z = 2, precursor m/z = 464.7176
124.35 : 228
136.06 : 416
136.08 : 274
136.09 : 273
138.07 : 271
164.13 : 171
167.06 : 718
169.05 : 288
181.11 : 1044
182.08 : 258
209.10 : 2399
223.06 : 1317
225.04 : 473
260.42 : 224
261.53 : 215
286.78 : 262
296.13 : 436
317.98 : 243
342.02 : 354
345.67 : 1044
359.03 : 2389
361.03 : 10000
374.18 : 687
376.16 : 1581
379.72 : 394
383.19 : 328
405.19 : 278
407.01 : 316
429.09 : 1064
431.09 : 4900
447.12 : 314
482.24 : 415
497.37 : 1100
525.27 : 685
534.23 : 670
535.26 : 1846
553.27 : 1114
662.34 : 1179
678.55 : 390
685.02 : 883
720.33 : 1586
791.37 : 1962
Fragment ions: {"182.08": "y1", "376.16": "y3", "534.23": "y5", "720.33": "y7", "791.37": "y8", "209.10": "b2", "296.13": "b3", "553.27": "b6", "345.67": "b7++", "374.18": "b8++", "535.26": "b6-H2O", "181.11": "a2", "136.08": "immonium Y"}
Proposed peptide: HASVGTHGY - 99%
PTMs: none; Chemical formula: C40H57N13O13; Monoisotopic mass: 927.4199 Da; Mass error: +0.8 ppm; Cleavages seen: 7 of 8; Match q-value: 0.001; Precursor neutral mass: 927.421 Da; Order not fixed by the main ion series: G5-T6

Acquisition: The sample was obtained from Homo sapiens. Sample conditions: strain: C1R.B*35:01; material: B-lymphoblastoid cells; genotype: transfected with HLA-B*35:01; treatment: uninfected; extract: HLA class I peptides immunopurified with W6/32 antibody; fraction: pool 6. A protease was not used on the sample before the peptides were measured. The spectra were recorded on Q Exactive.